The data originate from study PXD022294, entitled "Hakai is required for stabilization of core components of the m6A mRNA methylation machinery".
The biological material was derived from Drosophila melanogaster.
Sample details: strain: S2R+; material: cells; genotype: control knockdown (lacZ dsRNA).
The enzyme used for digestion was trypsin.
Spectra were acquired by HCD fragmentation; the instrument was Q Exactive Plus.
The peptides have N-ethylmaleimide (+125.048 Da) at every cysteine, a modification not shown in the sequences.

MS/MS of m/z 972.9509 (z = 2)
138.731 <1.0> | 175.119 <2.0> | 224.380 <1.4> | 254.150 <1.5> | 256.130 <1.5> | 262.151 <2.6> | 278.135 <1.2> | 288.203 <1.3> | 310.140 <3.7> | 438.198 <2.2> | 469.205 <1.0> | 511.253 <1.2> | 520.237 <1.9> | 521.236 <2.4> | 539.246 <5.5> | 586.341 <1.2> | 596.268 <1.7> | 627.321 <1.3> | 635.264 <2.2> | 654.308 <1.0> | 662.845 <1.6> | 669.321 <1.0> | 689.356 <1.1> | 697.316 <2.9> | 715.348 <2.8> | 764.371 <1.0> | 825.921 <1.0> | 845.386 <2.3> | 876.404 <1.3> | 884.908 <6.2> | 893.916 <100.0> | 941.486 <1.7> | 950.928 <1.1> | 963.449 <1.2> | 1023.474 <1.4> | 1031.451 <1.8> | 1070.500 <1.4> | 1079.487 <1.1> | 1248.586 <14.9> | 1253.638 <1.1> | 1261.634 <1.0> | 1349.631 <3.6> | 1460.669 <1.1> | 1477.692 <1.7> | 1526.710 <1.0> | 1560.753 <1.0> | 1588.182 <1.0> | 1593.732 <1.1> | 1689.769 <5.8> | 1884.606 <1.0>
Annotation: y1 +R = 175.119, y2 +S = 262.151, y4 +EE = 520.237, y5 +D = 635.264, y7 +QL = 876.404, y8 +F = 1023.474, y10 +PQ = 1248.586, y11 +T = 1349.631, y12 +Q = 1477.692, y14 +PD = 1689.769, y14 2+ = 845.386, y15 2+ +P = 893.916, b3 +SAP = 256.130, b6 +PDQ = 596.268, b7 +T = 697.316, y12-NH3 = 1460.669, y15-H2O 2+ = 884.908, a7 = 669.321, int(PPD) = 310.140, int(PPDQ) = 438.198, int(PPDQT) = 539.246
Peptide call: SAPPDQTPQFQLDEESR
Probability correct: 99%
Could also be: none found
Modified residues: none; Molecular formula: C82H125N23O32; Theoretical neutral mass: 1943.8861 Da; Precursor mass error: +0.6 ppm; Cleavages seen: 11 of 16; Observed mass: 1943.887 Da